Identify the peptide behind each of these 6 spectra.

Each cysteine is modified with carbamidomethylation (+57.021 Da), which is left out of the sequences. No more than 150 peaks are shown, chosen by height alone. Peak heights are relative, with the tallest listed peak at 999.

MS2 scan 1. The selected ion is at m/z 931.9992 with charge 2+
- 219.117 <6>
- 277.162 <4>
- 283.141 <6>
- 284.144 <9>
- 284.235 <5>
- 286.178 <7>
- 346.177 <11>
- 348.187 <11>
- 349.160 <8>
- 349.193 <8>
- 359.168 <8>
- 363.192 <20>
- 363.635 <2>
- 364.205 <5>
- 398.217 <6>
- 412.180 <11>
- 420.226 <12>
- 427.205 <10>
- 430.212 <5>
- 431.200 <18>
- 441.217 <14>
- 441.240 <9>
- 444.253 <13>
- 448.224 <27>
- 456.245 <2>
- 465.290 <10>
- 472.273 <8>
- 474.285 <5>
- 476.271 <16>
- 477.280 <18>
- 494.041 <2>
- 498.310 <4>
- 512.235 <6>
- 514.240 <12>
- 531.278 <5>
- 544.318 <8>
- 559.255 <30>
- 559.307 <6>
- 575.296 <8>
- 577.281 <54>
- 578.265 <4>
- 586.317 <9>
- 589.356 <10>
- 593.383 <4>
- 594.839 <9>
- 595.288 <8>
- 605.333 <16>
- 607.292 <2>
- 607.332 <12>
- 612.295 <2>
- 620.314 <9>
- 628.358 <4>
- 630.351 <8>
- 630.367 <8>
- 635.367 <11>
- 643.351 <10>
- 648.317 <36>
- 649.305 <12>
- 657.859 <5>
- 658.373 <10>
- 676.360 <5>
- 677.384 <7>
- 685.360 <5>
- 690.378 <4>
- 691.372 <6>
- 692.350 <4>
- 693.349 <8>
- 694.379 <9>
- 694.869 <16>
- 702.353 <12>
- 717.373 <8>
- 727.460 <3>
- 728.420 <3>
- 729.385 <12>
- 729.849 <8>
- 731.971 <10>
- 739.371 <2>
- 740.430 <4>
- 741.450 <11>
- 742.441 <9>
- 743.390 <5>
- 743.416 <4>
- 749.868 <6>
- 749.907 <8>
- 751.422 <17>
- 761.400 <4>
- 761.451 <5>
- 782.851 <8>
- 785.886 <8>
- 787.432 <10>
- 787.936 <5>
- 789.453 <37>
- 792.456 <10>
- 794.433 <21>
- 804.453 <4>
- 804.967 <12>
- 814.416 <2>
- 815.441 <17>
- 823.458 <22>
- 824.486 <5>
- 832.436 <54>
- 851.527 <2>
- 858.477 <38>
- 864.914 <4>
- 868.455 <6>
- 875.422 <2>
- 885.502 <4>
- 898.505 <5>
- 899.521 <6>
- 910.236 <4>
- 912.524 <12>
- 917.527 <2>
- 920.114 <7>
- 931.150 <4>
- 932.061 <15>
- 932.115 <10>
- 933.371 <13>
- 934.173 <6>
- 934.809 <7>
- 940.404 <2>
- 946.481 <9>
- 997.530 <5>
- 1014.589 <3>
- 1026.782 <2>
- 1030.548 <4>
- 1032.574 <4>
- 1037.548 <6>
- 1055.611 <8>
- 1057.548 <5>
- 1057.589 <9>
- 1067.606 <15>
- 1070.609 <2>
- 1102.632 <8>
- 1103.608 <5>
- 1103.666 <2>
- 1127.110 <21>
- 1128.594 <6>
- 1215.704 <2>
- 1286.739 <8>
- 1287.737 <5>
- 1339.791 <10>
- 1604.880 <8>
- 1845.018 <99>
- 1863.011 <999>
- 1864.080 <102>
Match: FAAGTEAIANKLAELSEK - probable
Elemental formula: C82H135N21O28; Monoisotopic mass: 1861.9785 Da; Share of listed intensity explained: 56%; Cleavages seen: 15 of 17
Explained peaks:
  219.117 b2
  363.192 y3
  430.212 b5-H2O
  448.224 b5
  476.271 y4
  559.255 b6-H2O
  605.333 y5
  620.314 a7
  635.367 y12-NH3 2+
  648.317 b7
  676.360 y6
  685.360 b14-H2O 2+
  694.379 b14 2+
  743.390 b8-H2O
  749.907 y14-H2O 2+
  761.400 b8
  787.432 y15 2+
  787.936 y15 2+ isotope
  789.453 y7
  794.433 b16 2+
  814.416 b9-H2O
  832.436 b9
  858.477 y17 2+
  899.521 y8-H2O
  917.527 y8
  946.481 b10
  1057.548 b11-NH3
  1102.632 y10
  1215.704 y11
  1286.739 y12
  1287.737 y12 isotope
  1863.011 parent

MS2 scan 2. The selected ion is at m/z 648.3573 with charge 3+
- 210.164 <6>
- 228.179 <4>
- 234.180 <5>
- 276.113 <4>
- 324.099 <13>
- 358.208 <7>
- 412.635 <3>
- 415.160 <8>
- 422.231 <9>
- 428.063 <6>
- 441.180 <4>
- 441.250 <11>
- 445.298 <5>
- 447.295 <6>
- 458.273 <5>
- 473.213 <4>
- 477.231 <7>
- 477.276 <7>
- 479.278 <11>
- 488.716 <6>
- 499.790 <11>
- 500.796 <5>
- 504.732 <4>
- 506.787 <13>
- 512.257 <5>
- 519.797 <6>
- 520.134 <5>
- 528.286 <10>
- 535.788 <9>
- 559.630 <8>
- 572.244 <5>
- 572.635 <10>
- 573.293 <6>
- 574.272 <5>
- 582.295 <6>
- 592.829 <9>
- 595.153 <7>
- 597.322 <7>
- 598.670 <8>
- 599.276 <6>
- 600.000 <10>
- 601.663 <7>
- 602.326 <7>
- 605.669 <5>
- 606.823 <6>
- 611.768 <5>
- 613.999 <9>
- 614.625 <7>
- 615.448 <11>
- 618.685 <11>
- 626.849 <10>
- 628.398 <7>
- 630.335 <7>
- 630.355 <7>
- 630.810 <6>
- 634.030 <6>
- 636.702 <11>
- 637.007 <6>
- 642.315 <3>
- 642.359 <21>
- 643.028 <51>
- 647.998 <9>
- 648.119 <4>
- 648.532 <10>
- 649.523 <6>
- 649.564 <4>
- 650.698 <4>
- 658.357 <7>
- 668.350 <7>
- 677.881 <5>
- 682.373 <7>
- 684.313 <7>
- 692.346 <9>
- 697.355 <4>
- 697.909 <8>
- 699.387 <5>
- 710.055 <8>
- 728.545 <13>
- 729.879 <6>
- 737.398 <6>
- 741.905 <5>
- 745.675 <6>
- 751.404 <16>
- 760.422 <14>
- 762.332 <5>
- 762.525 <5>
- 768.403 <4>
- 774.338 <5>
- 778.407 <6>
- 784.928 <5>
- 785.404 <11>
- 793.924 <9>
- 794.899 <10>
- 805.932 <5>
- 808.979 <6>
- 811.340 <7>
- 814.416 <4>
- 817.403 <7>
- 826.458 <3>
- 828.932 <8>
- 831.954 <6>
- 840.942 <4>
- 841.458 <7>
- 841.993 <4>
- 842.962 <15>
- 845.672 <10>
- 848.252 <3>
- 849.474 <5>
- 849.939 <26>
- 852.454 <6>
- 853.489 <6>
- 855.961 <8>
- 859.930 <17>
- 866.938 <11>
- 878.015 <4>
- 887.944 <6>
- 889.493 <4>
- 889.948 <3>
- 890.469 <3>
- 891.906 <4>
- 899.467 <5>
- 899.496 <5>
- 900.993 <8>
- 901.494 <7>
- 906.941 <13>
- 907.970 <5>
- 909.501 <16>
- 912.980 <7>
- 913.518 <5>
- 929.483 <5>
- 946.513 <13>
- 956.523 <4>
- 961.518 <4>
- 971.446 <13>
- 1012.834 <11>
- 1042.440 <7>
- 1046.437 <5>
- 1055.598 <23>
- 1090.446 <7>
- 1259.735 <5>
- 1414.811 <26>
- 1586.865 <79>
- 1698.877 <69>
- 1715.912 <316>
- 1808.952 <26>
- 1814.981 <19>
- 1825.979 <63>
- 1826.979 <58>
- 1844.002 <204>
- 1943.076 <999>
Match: VKEGDRVTIGQCRPLSK - probable
Elemental formula: C81H143N27O26S; Monoisotopic mass: 1942.0418 Da; Share of listed intensity explained: 66%; Cleavages seen: 7 of 16
Explained peaks:
  210.164 b2-H2O
  499.790 b9 2+
  642.359 parent-H2O 3+
  668.350 b6-NH3
  760.422 y6
  784.928 y14-H2O 2+
  849.939 y15-NH3 2+
  890.469 b16-NH3 2+
  1055.598 b10
  1414.811 y12
  1586.865 y14
  1698.877 y15-NH3
  1715.912 y15
  1825.979 y16-H2O
  1826.979 y16-H2O isotope
  1844.002 y16
  1943.076 parent

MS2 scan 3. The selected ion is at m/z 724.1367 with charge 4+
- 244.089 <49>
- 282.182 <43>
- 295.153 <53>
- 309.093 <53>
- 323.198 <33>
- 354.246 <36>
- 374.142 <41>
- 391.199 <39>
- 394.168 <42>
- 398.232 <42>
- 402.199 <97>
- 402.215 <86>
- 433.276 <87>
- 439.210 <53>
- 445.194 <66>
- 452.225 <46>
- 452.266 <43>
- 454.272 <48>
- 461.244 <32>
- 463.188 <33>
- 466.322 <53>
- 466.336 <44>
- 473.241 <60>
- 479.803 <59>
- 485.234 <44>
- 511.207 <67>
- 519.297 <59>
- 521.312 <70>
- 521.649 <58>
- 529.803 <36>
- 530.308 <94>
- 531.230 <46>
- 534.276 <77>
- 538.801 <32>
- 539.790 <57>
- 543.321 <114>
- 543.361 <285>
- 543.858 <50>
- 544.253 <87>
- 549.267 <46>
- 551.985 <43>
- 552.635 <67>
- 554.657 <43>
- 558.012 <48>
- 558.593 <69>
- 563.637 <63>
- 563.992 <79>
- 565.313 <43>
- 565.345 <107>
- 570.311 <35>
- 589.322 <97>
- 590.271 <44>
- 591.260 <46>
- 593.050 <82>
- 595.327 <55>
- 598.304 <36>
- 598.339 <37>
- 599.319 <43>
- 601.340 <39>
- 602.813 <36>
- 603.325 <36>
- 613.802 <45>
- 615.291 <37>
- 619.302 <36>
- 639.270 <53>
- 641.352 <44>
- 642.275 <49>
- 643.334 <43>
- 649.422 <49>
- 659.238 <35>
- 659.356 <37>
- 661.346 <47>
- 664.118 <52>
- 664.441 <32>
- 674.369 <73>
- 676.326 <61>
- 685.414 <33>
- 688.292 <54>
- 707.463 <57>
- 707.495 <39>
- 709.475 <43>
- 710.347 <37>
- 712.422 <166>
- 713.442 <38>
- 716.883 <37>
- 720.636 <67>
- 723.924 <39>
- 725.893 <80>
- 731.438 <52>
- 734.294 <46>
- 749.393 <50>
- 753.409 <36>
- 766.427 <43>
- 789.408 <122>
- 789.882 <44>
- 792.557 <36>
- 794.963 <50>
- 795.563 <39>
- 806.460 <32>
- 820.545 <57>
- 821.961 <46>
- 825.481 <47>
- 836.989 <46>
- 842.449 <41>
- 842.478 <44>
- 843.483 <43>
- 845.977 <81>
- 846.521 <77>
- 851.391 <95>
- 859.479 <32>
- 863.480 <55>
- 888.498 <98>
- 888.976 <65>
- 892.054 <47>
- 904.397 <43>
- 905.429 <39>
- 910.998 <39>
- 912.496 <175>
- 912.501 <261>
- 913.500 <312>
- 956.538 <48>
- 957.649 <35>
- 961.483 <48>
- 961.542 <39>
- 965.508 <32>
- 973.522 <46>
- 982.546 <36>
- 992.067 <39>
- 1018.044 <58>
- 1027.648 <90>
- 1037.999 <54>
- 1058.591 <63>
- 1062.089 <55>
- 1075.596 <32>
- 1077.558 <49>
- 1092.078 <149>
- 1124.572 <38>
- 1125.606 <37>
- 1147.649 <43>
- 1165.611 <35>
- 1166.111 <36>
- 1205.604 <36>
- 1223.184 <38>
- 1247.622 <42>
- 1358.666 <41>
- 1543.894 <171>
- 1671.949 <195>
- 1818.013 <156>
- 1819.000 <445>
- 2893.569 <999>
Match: RPLVLQLHKTEDGTTEYAEFLHAPK - secure
Elemental formula: C131H205N35O39; Monoisotopic mass: 2892.5134 Da; Share of listed intensity explained: 22%; Cleavages seen: 12 of 24
Explained peaks:
  402.199 y10 3+
  452.266 y4
  461.244 int(AEFL)
  466.322 b4
  530.308 b14 3+
  543.361 b9 2+
  543.858 b9 2+ isotope
  563.992 b15 3+
  565.345 y5
  602.813 y10 2+
  661.346 b17 3+
  664.441 int(PLVLQL)
  707.463 b6
  712.422 y6
  789.882 y14 2+
  792.557 a7
  794.963 b14 2+
  820.545 b7
  912.496 y8
  1018.044 b18-H2O 2+
  1205.604 y21-H2O 2+
  1671.949 b15-H2O
  1819.000 b16

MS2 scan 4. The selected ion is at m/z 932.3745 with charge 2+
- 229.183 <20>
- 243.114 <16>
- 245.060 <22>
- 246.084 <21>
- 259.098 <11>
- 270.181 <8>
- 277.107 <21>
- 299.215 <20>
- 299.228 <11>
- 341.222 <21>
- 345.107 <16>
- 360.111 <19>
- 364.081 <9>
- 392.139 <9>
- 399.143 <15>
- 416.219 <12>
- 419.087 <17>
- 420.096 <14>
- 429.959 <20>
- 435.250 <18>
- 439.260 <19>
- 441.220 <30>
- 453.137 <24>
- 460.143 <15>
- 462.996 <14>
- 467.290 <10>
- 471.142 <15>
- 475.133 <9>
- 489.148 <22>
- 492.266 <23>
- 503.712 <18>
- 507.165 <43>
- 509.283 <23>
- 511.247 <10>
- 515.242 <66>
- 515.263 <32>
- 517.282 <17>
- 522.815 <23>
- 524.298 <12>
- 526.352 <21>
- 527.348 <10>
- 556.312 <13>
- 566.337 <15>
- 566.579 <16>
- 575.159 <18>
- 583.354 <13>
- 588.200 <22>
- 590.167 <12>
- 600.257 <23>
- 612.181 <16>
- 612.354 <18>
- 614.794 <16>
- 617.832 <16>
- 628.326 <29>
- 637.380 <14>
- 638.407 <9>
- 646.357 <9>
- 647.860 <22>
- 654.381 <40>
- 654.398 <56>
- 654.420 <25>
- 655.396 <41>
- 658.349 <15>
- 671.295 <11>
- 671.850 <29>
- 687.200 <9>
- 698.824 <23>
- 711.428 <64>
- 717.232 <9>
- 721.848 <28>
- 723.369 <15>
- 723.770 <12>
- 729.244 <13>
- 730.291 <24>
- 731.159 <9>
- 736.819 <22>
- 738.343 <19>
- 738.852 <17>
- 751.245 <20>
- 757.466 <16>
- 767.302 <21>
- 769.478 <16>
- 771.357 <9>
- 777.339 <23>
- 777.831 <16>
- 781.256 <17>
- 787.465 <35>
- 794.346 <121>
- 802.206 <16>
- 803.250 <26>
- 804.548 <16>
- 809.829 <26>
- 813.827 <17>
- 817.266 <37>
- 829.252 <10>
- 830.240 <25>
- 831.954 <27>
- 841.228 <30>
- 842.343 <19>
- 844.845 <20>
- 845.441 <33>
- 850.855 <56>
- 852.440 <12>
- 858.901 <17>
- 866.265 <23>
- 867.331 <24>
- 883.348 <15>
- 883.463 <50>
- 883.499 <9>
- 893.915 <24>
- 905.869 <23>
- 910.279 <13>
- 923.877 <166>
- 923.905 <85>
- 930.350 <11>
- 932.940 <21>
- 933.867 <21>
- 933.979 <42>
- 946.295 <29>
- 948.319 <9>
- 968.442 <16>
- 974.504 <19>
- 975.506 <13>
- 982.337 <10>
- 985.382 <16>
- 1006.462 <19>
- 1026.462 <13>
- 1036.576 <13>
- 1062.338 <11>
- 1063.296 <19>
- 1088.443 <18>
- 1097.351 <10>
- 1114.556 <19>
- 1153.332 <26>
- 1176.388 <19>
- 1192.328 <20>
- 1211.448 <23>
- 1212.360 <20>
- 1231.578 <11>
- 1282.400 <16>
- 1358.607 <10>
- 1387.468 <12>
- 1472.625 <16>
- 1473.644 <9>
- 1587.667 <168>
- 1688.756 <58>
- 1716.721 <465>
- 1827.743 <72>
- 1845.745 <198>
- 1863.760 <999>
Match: VKALNGAGGDDDDEDDEE - probable
Elemental formula: C72H110N20O38; Monoisotopic mass: 1862.7290 Da; Share of listed intensity explained: 48%; Cleavages seen: 12 of 17
Explained peaks:
  259.098 y2-H2O
  277.107 y2
  299.215 b3
  392.139 y3
  489.148 y4-H2O
  507.165 y4
  566.337 b6-NH3
  583.354 b6
  614.794 b13 2+
  637.380 b7-NH3
  654.398 b7
  655.396 b7 isotope
  711.428 b8
  736.819 b15 2+
  751.245 y6
  794.346 b16 2+
  866.265 y7
  883.463 b10
  923.877 parent-NH3 2+
  1153.332 y10
  1192.328 y11-H2O
  1472.625 b15
  1587.667 b16
  1716.721 b17
  1863.760 parent

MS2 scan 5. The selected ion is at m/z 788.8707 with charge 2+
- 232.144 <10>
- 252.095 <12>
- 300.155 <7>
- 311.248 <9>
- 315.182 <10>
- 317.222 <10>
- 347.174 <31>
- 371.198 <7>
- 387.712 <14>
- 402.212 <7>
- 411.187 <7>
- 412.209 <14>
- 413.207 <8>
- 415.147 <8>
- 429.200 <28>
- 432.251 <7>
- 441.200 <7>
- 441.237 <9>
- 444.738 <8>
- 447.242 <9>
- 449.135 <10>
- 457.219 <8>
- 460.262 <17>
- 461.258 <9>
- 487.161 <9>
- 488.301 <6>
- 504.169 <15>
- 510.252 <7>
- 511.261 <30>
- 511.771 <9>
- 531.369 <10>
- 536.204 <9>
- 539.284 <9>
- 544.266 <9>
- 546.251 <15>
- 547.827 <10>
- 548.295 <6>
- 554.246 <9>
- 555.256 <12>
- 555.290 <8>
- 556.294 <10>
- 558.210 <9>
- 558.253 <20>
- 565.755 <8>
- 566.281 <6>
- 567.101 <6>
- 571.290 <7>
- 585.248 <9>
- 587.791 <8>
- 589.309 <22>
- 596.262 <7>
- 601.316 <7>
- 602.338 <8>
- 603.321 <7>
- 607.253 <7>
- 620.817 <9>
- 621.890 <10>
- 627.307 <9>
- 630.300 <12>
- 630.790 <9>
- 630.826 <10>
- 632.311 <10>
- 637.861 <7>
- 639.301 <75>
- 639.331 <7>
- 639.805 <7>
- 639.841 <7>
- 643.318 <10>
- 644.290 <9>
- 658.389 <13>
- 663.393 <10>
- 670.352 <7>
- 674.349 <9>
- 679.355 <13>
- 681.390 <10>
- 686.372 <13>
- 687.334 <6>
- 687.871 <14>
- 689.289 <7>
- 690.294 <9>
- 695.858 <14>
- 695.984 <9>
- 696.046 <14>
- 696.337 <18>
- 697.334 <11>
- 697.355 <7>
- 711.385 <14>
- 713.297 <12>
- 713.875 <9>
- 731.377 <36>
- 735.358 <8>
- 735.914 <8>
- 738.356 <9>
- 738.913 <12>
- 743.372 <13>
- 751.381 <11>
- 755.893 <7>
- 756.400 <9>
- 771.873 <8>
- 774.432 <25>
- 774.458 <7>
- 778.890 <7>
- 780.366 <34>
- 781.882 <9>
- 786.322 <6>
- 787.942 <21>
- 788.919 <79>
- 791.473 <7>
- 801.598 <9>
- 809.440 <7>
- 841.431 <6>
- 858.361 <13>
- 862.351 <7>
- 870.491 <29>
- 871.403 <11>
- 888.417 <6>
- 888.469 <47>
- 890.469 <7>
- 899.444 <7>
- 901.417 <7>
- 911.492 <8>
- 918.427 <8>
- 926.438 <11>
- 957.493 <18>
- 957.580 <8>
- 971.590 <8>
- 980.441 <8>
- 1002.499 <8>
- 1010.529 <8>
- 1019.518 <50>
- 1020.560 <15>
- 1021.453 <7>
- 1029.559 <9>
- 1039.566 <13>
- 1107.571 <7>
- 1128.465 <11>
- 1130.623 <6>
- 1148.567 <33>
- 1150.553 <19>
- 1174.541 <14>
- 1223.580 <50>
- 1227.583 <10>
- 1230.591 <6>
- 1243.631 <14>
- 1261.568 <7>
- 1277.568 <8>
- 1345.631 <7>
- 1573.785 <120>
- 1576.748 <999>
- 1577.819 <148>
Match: DAIEEMNGKELDGR - probable
Elemental formula: C63H105N19O26S; Monoisotopic mass: 1575.7199 Da; Share of listed intensity explained: 50%; Cleavages seen: 10 of 13
Explained peaks:
  232.144 y2
  300.155 b3
  347.174 y3
  387.712 y7 2+
  411.187 b4-H2O
  429.200 b4
  444.738 y8 2+
  460.262 y4
  510.252 y9 2+
  558.253 b5
  571.290 y5-H2O
  589.309 y5
  630.300 y11-H2O 2+
  630.790 y11-NH3 2+
  639.301 y11 2+
  639.805 y11 2+ isotope
  687.334 y12-NH3 2+
  689.289 b6
  731.377 y13 2+
  756.400 y7-H2O
  774.432 y7
  780.366 parent-NH3 2+
  786.322 b7-NH3
  888.469 y8
  1002.499 y9-NH3
  1019.518 y9
  1148.567 y10
  1230.591 b11
  1345.631 b12
  1576.748 parent

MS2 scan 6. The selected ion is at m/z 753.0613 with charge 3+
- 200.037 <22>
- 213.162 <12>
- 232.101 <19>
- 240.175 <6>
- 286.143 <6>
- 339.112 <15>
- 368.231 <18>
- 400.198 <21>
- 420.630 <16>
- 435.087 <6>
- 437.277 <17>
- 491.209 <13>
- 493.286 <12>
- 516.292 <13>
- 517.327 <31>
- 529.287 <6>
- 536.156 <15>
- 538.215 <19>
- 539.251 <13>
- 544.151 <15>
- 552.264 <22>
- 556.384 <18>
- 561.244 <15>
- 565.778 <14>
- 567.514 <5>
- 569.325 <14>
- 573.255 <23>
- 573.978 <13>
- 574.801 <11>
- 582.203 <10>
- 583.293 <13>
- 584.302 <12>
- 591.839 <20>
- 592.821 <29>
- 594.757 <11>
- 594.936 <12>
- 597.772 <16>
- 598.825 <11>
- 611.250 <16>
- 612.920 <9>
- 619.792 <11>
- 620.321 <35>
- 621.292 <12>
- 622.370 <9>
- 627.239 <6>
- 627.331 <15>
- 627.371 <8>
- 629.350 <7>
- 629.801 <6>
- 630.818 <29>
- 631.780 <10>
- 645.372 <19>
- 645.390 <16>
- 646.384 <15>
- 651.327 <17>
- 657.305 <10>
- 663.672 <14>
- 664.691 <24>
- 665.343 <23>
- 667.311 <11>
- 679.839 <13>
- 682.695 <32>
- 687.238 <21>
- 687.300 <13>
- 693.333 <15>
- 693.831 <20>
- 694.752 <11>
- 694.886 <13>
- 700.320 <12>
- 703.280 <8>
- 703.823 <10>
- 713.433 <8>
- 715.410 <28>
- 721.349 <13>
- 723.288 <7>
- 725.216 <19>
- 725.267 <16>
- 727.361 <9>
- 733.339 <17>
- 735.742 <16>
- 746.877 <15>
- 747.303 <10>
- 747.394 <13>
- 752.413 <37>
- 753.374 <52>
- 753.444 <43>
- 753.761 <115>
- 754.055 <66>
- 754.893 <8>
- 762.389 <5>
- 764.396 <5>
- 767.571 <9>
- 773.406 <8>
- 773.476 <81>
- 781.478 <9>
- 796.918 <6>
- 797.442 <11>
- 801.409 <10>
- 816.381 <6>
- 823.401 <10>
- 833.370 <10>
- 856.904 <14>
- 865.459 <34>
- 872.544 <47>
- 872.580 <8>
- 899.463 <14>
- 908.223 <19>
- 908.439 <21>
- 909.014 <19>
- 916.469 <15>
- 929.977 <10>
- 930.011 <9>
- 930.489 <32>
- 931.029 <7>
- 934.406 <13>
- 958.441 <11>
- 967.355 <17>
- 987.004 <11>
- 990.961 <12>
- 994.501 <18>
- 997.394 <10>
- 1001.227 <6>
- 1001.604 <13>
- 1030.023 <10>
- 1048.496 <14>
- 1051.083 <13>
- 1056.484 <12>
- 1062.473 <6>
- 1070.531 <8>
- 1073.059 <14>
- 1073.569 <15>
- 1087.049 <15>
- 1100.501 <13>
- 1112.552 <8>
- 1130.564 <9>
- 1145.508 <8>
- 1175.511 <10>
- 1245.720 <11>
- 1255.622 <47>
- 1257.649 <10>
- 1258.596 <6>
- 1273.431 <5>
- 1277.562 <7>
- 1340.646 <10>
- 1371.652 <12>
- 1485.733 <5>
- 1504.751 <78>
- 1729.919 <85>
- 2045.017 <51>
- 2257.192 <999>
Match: IVGEEHYETAQQVKQTLQR - probable
Elemental formula: C97H157N29O33; Monoisotopic mass: 2256.1499 Da; Share of listed intensity explained: 42%; Cleavages seen: 9 of 18
Explained peaks:
  213.162 b2
  591.839 y10-NH3 2+
  627.371 y5-H2O
  645.372 y5
  665.343 b6
  693.333 b12 2+
  693.831 b12 2+ isotope
  715.410 y12 2+
  747.394 parent-NH3 3+
  773.476 y6
  796.918 y13 2+
  865.459 y14 2+
  872.544 y7
  929.977 y15 2+
  994.501 y16 2+
  1729.919 y14
  2045.017 y17
  2257.192 parent

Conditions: The sample was obtained from Arabidopsis thaliana. The study seeks proteins that interact with the kinase BSK1 in Arabidopsis. Conditions of this sample: material: seedlings; time: 10 days; extract: anti-GFP immunoprecipitation. Enzymatic digestion was performed using trypsin. Fragmentation was carried out by CID, with timsTOF Pro as the instrument.